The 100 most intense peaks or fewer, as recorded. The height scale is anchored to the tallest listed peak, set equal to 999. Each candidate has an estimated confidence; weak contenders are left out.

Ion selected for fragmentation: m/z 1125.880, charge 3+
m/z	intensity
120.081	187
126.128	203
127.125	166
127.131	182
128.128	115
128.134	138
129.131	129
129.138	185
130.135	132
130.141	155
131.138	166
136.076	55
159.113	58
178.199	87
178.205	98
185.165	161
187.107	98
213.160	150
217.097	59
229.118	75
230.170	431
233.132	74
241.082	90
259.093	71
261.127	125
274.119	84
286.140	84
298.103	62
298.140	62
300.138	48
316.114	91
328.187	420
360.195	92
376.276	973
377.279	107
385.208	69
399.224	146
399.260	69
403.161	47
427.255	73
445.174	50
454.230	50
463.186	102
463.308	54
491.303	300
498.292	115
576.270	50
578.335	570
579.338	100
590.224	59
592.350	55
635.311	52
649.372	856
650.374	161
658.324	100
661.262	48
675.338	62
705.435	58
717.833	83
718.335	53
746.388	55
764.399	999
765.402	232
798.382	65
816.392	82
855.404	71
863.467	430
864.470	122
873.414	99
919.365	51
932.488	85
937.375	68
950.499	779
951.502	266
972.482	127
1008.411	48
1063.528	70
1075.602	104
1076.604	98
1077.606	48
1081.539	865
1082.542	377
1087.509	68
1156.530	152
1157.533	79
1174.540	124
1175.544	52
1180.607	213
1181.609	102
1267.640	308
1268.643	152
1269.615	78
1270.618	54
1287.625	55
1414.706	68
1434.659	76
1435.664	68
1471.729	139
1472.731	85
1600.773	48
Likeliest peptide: VLDVAC[+57.0215]GTGVDSIM[+15.9949]LVEEGFSVMSVDASDK[+229.1629] (prob. 99%)
PTMs: carbamidomethylation on C6, oxidation on M14 and a TMT 6/10/11-plex tag on K30
Molecular formula: C140[13C]4H236N33[15N]O52S3
Calculated mass: 3374.6135 Da
Intensity explained: 89%
Backbone bonds with an ion: 25 of 29
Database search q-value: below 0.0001
Species: Mus musculus
Order not shown by the fragments: V1-L2, G7-T8, L15-E17
Matched peaks: 376.276 y1, 491.303 y2, 578.335 y3, 649.372 y4, 764.399 y5, 863.467 y6, 950.499 y7, 1081.539 y8, 1180.607 y9, 1267.640 y10, 1414.706 y11, 1471.729 y12, 1600.773 y13, 213.160 b2, 328.187 b3, 427.255 b4, 498.292 b5, 658.324 b6, 816.392 b8, 873.414 b9, 972.482 b10, 1087.509 b11, 1174.540 b12, 1287.625 b13, 1434.659 b14, 746.388 y5-18, 932.488 y7-18, 1063.528 y8-18, 798.382 b8-18, 855.404 b9-18, 1156.530 b12-18, 1269.615 b13-18, 185.165 a2, 399.260 a4, 159.113 internal SV-28, 187.107 internal SV, 229.118 internal LD, 233.132 internal IM[+15.9949]-28, 241.082 internal EE-18, 259.093 internal EE, 261.127 internal IM[+15.9949], 286.140 internal DVA, 298.103 internal EEG-18, 316.114 internal EEG, 360.195 internal M[+15.9949]LV, 399.224 internal LDVA, 463.186 internal DSIM[+15.9949], 120.081 F immonium, 230.170 tag ion, 126.128 tag reporter, 127.125 tag reporter, 127.131 tag reporter, 128.128 tag reporter, 128.134 tag reporter, 129.131 tag reporter, 129.138 tag reporter, 130.135 tag reporter, 130.141 tag reporter, 131.138 tag reporter, 377.279 y1 isotope, 579.338 y3 isotope, 650.374 y4 isotope, 765.402 y5 isotope, 864.470 y6 isotope, 951.502 y7 isotope, 1082.542 y8 isotope, 1157.533 b12-18 isotope, 1175.544 b12 isotope, 1181.609 y9 isotope, 1268.643 y10 isotope, 1270.618 b13-18 isotope, 1435.664 b14 isotope, 1472.731 y12 isotope

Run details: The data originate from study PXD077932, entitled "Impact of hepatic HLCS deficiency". The origin of the sample is Mus musculus. The sample: run type: fraction series; material: liver; genotype: Hlcs floxed; time: 24 h fasted; tmt mix: eGFP-injected control and iCre-injected Hlcs liver knockout; fraction: 14. Protease used: trypsin. Instrument used: Orbitrap Fusion Lumos. Fragmentation used: HCD.